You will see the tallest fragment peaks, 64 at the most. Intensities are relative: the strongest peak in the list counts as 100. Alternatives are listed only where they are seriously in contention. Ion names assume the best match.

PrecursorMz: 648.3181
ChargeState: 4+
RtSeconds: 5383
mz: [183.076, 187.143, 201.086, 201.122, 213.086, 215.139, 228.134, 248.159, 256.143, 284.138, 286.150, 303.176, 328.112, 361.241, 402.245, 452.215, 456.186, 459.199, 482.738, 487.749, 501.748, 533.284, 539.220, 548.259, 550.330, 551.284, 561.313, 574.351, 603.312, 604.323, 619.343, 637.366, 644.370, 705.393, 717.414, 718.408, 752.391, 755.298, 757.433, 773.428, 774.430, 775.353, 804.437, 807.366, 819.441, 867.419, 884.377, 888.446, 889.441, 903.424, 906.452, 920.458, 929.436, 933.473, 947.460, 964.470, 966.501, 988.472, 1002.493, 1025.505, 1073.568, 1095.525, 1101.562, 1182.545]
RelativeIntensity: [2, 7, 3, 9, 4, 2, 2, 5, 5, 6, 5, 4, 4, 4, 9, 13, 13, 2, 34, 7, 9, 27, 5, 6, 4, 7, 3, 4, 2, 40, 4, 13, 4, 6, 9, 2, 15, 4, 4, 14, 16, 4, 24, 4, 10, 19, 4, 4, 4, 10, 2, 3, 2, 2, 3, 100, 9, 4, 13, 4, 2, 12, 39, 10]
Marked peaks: [(286.15, "y2-NH3"), (303.18, "y2"), (402.25, "y3"), (452.22, "b8 2+"), (456.19, "int. PWGD"), (501.75, "b9 2+"), (533.28, "y4"), (551.28, "b10 2+"), (604.32, "y5"), (717.41, "y6"), (804.44, "y7"), (903.42, "b8"), (933.47, "y8"), (1002.49, "b9"), (1073.57, "a10"), (1101.56, "b10")]
Likeliest peptide: IGLC(+57.02)HGHQVVPWGDTESLAMVQR
Match confidence: 99%
Error: -5.7 ppm
Matched intensity: 36%
Backbone bonds with an ion: 10 of 22
Observed mass: 2589.243 Da
Residues the ladder does not order: I1-Q8, P11-T15, Q22-R23

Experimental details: The material is from Mytilus edulis. Experimental condition: material: digestive gland mitochondria; extract: phosphoprotein enrichment; treatment: hypoxia-reoxygenation (10 min anoxia, 15 min reoxygenation). The protease here was trypsin. Acquired on Q Exactive.